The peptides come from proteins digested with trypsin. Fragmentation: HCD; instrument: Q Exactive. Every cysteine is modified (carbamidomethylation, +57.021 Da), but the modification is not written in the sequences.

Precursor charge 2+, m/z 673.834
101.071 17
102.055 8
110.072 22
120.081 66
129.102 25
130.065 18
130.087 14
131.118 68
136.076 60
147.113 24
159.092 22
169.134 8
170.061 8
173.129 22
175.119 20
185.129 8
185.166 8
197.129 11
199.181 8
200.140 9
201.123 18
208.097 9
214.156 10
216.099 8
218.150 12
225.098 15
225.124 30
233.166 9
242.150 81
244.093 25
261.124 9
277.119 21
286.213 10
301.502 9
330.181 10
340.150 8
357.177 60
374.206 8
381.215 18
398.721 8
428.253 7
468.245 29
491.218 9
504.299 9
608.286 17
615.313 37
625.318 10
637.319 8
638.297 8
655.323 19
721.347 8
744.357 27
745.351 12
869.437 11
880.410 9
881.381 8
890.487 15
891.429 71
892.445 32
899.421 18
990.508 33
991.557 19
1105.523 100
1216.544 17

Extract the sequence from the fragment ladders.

With m/z 673.834 and charge 2+, the precursor has a neutral mass of 1345.653 Da.

y ions: C-terminus first, starting mass water plus a proton (19.018):
y1 147.113: +128.095 = K
y2 218.150: +71.037 = A
y3 381.215: +163.065 = Y
y4 468.245: +87.030 = S
y5 615.313: +147.068 = F
y6 744.357: +129.044 = E
y7 891.429: +147.072 = F
y9 1105.523: +214.094 = a gap, perhaps D + V
The last y ion falls 241.14 short of MH+, which corresponds to a gap, perhaps L/I + Q

b ions in order from the N-terminus, measured from a proton (1.007):
b2 242.150: +241.143 = a gap, perhaps L/I + Q
b3 357.177: +115.027 = D

Joining the ladders at b 357.177 and y 891.429: 99.06 = V

Result: (241.143 Da)DVFEFSYAK, incomplete where a mass is shown.

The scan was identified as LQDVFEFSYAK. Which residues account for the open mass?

Gap 241.143 -> LQ (241.143)
Peptide mass: 1345.655 Da (calculated).

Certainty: 99%
Peaks accounted for: y(1) (147.113) | y(2) (218.150) | y(3) (381.215) | y(4) (468.245) | y(5) (615.313) | y(6) (744.357) | y(7) (891.429) | y(9) (1105.523) | b(2) (242.150) | b(3) (357.177) | y(1)-H2O (129.102) | y(1)-NH3 (130.087) | y(2)-H2O (200.140) | y(2)-NH3 (201.123) | y(10)-NH3 (1216.544) | y(10)-H2O++ (608.286) | b(2)-NH3 (225.124) | b(3)-NH3 (340.150) | a(2) (214.156) | internal QD-CO (216.099) | internal QD (244.093) | internal FE (277.119) | internal DVFE (491.218) | imm. Q (101.071) | imm. E (102.055) | imm. F (120.081) | imm. Y (136.076)